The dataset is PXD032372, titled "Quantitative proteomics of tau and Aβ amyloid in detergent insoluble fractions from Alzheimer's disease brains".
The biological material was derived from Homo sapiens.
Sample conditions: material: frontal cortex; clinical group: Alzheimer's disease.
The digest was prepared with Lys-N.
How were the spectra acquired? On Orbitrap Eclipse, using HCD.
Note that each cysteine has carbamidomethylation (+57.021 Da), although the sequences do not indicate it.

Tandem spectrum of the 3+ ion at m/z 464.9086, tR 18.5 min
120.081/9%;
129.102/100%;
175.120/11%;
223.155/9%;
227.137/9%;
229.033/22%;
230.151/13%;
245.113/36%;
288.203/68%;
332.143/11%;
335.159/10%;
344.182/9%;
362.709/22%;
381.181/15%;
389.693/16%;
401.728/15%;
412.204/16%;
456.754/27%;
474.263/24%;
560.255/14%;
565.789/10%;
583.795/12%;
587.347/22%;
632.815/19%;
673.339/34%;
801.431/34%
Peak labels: 129.10 [b2^2+] | 175.12 [y1] | 288.20 [y2] | 335.16 [b5^2+] | 362.71 [y6^2+] | 474.26 [y4] | 560.26 [y9-NH3^2+] | 587.35 [y5] | 632.82 [y10^2+]
Call: KKCDHHIADLR
Probability: 0.99
Modifications: only the fixed ones
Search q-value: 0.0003
Source protein: Growth arrest-specific protein 7 (GAS7, O60861)
Protein's organism: Homo sapiens
Neutral mass: 1391.704 Da
Residues the ladder does not order: C3-H5, A8-D9